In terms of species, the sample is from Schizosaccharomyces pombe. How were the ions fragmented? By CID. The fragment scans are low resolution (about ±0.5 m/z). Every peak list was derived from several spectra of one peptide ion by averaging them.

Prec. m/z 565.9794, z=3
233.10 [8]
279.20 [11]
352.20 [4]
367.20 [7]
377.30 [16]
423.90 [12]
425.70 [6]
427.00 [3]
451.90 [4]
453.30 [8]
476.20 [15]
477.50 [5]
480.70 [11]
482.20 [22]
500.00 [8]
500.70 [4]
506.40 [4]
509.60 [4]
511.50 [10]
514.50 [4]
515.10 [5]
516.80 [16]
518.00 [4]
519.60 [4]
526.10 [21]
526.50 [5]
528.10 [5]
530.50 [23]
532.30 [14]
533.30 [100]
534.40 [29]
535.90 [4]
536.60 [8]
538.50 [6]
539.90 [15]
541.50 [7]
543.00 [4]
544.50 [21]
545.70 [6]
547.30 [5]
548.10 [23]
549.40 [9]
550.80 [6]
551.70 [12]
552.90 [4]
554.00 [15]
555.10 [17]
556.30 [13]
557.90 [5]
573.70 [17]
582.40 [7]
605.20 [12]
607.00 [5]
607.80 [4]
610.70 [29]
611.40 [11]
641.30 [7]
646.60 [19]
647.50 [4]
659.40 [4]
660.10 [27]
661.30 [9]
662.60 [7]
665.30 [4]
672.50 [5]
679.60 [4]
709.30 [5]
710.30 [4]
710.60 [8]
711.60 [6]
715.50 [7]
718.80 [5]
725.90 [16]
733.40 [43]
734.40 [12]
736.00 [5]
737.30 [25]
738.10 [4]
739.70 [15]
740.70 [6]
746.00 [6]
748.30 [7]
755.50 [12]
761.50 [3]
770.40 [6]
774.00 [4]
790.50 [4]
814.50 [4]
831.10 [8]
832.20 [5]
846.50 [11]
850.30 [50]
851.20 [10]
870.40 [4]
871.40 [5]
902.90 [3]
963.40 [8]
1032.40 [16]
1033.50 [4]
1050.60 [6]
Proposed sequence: M[+15.9949]ILEYAIISLGVTEK
Probability correct: 0.99
Modifications: oxidation on M1
Elemental formula: C77H130N16O24S
Protein: Chromodomain helicase hrp1 (hrp1, Q9US25)
Protein positions: 846-860
Taxon: Schizosaccharomyces pombe
Residues whose order the peaks leave open: M1-A6, T13-K15
Peak identities:
233.10 a2
377.30 y3
423.90 y8^2+
476.20 y4
480.70 y9^2+
482.20 b8^2+
516.80 b9-H2O^2+
526.10 b9^2+
533.30 y5
534.40 y5 isotope
610.70 b11^2+
646.60 y6
647.50 y6 isotope
733.40 y7
734.40 y7 isotope
737.30 b6
846.50 y8
850.30 b7
851.20 b7 isotope
963.40 b8
1050.60 b9